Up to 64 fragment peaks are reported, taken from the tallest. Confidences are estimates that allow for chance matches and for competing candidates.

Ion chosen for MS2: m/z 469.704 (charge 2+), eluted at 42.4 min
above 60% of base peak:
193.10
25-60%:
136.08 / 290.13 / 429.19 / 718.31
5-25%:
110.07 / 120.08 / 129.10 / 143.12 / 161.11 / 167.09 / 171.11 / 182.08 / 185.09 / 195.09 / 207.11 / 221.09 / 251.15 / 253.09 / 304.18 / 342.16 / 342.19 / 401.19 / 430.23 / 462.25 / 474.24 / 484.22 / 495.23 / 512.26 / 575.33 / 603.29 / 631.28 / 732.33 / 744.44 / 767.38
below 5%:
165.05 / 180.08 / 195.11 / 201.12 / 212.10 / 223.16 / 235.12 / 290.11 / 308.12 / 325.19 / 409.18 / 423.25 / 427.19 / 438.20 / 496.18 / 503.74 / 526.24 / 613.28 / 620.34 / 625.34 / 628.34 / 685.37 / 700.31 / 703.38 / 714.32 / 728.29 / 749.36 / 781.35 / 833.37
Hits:
* GYSFGHPSS [firm, 99%]
Elemental formula: C42H55N11O14; Monoisotopic mass: 937.3930 Da; Backbone bonds with an ion: 5 of 8; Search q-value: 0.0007; Protein: Carbamoyl-phosphate synthase [ammonia], mitochondrial (CPS1, P31327); Protein positions: 58-66; Measured neutral mass: 937.393 Da; Residues whose order the peaks leave open: G1-Y2, P7-S9
Identified fragments: imm H (110.07) | imm F (120.08) | imm Y (136.08) | int GH-28 (167.09) | int PS (185.09) | a2 (193.10) | int GH (195.09) | b2 (221.09) | int HP (235.12) | b3-18 (290.11) | y3 (290.13) | b3 (308.12) | int FGH (342.16) | y4-18 (409.18) | y4 (427.19) | int SFGH (429.19) | y5 (484.22) | y6-18 (613.28) | y6 (631.28) | y7-18 (700.31) | y7 (718.31)

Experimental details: The analysed material came from Homo sapiens. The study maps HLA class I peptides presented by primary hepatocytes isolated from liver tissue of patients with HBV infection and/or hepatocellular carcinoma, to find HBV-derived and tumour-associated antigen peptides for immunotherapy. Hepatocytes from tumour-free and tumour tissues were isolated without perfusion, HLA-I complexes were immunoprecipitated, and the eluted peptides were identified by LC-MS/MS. The sample: extract: HLA-I bound peptides (immunoprecipitation). The peptides went into the measurement without being digested by a protease. Mass spectrometer: Orbitrap Fusion Lumos. Fragmentation method: HCD.